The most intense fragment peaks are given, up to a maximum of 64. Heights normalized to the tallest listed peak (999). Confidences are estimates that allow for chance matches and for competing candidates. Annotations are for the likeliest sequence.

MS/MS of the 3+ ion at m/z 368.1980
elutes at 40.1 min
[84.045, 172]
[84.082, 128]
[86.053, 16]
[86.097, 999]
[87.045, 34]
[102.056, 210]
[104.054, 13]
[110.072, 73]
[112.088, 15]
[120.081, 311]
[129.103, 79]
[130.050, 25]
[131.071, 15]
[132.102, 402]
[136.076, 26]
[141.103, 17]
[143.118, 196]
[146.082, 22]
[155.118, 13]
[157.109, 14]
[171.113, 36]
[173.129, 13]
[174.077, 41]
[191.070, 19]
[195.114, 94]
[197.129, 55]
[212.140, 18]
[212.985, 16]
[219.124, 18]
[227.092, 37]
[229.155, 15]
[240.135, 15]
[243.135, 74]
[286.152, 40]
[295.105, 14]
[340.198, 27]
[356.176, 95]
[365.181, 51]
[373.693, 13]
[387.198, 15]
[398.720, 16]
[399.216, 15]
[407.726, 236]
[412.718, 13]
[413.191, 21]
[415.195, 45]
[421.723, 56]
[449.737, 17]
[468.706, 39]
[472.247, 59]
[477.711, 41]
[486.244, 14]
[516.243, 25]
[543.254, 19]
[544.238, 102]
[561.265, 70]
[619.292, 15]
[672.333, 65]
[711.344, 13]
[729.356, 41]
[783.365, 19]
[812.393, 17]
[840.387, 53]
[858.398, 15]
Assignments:
| m/z | ion |
|---|---|
| 132.102 | y1 +L |
| 286.152 | b2 +RE |
| 415.195 | b3 +E |
| 544.238 | b4 +E |
| 672.333 | b5 +K |
| 729.356 | b6 +G |
| 365.181 | b6(2+) |
| 421.723 | b7(2+) +I |
| 486.244 | b8(2+) +E |
| 243.135 | y2-18 |
| 711.344 | b6-18 |
| 356.176 | b6-18(2+) |
| 412.718 | b7-18(2+) |
| 387.198 | a3 |
| 516.243 | a4 |
| 143.118 | internal GI-28 |
| 171.113 | internal GI |
| 84.045 | immonium E-18 |
| 84.082 | immonium K-17 |
| 86.097 | immonium L/I |
| 102.056 | immonium E |
| 112.088 | immonium R-17 |
Likeliest peptide: REEEKGIEL
Assignment confidence: 99%
Mods: none
Molecular formula: C46H79N13O18
Theoretical neutral mass: 1101.5666 Da
Precursor mass error: +5.0 ppm
Bond coverage: 7 of 8
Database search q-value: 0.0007
Protein: Deoxyguanosine kinase, mitochondrial (DGUOK, Q16854)
Species: Homo sapiens
Residues whose order the peaks leave open: R1-E2

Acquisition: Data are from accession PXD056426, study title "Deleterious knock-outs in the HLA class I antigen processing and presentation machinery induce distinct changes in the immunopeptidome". Biological source: Homo sapiens. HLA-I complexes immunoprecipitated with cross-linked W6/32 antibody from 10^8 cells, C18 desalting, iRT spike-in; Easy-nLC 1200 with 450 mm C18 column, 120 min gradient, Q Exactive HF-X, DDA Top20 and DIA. Sample details: strain: HAP1; material: cultured cells; extract: HLA class I immunopeptides (W6/32 immunoprecipitation). No protease was used to prepare these peptides. Fragmentation was carried out by HCD.